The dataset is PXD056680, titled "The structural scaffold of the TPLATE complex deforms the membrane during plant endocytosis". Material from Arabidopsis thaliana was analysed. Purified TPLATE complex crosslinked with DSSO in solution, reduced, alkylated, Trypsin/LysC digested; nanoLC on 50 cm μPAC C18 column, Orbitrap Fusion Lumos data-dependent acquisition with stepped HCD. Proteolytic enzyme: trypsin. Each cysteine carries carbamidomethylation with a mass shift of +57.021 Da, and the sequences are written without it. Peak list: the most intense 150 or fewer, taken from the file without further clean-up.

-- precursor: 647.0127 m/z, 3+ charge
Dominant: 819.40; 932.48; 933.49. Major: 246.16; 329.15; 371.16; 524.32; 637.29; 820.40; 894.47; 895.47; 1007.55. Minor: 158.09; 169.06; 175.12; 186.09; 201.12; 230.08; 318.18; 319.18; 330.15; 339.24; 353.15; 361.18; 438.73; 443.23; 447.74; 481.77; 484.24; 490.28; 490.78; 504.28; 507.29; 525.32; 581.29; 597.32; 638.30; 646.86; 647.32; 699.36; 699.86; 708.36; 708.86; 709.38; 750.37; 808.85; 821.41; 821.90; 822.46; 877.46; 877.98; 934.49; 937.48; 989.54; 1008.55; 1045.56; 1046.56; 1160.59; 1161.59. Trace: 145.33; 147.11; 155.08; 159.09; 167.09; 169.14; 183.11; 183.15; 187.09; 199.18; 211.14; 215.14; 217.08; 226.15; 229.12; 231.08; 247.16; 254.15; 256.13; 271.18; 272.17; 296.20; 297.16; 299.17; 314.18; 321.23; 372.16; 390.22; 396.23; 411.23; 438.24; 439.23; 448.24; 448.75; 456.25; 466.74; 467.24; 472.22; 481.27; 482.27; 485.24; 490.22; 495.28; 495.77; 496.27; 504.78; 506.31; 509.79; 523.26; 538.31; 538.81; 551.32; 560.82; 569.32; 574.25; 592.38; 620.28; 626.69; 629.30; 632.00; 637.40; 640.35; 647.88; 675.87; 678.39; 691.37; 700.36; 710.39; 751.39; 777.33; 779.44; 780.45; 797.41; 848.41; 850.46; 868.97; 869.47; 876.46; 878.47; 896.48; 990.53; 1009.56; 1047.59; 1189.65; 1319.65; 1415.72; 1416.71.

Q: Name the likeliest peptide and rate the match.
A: GQKPLPGTDIIS(-18.01)LFEDAR (confidence 0.90)

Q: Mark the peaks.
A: 175.12 -> y1, 246.16 -> y2, 361.18 -> y3, 490.22 -> y4, 637.29 -> y5, 750.37 -> y6, 819.40 -> y7, 932.48 -> y8, 466.74 -> y8²⁺, 1045.56 -> y9, 1160.59 -> y10, 1415.72 -> y13, 708.36 -> y13²⁺, 877.46 -> y16²⁺, 186.09 -> b2, 314.18 -> b3, 411.23 -> b4, 524.32 -> b5, 678.39 -> b7, 779.44 -> b8, 390.22 -> b8²⁺, 894.47 -> b9, 447.74 -> b9²⁺, 1007.55 -> b10, 504.28 -> b10²⁺, 560.82 -> b11²⁺, 1189.65 -> b12, 472.22 -> y4-H2O, 699.36 -> y13-H2O²⁺, 699.86 -> y13-NH3²⁺, 868.97 -> y16-NH3²⁺, 169.06 -> b2-NH3, 297.16 -> b3-NH3, 506.31 -> b5-H2O, 507.29 -> b5-NH3, 254.15 -> b5-NH3²⁺, 876.46 -> b9-H2O, 438.73 -> b9-H2O²⁺, 989.54 -> b10-H2O, 990.53 -> b10-NH3, 495.28 -> b10-H2O²⁺, 495.77 -> b10-NH3²⁺, 158.09 -> a2, 155.08 -> internal PG, 183.11 -> internal IS(-18.01), 183.15 -> internal PL-CO, 201.12 -> internal DI-CO, 211.14 -> internal PL, 217.08 -> internal TD, 226.15 -> internal KP, 229.12 -> internal DI, 256.13 -> internal PGT, 296.20 -> internal IIS(-18.01), 339.24 -> internal KPL, 371.16 -> internal PGTD, 484.24 -> internal PGTDI, 581.29 -> internal PLPGTD, 597.32 -> internal PGTDII, 187.09 -> b2 isotope, 247.16 -> y2 isotope, 372.16 -> internal PGTD isotope, 439.23 -> b9-H2O²⁺ isotope, 448.24 -> b9²⁺ isotope, 448.75 -> b9²⁺ 2nd isotope, 467.24 -> y8²⁺ isotope, 485.24 -> internal PGTDI isotope, 504.78 -> b10²⁺ isotope, 525.32 -> b5 isotope, 638.30 -> y5 isotope, 700.36 -> y13-NH3²⁺ isotope, 708.86 -> y13²⁺ isotope, 820.40 -> y7 isotope, 821.41 -> y7 2nd isotope, 869.47 -> y16-NH3²⁺ isotope, 895.47 -> b9 isotope, 896.48 -> b9 2nd isotope, 933.49 -> y8 isotope, 934.49 -> y8 2nd isotope, 1008.55 -> b10 isotope, 1009.56 -> b10 2nd isotope, 1046.56 -> y9 isotope, 1161.59 -> y10 isotope

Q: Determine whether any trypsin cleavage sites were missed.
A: No missed sites.

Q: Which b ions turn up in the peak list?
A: b2, b3, b4, b5, b7, b8, b9, b10, b11 and b12.

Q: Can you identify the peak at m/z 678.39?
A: m/z 678.39 is identified as b7, representing the first 7 residues (GQKPLPG), charge 1+.

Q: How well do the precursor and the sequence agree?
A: m/z (calc) = 647.0143; error = -2.5 ppm.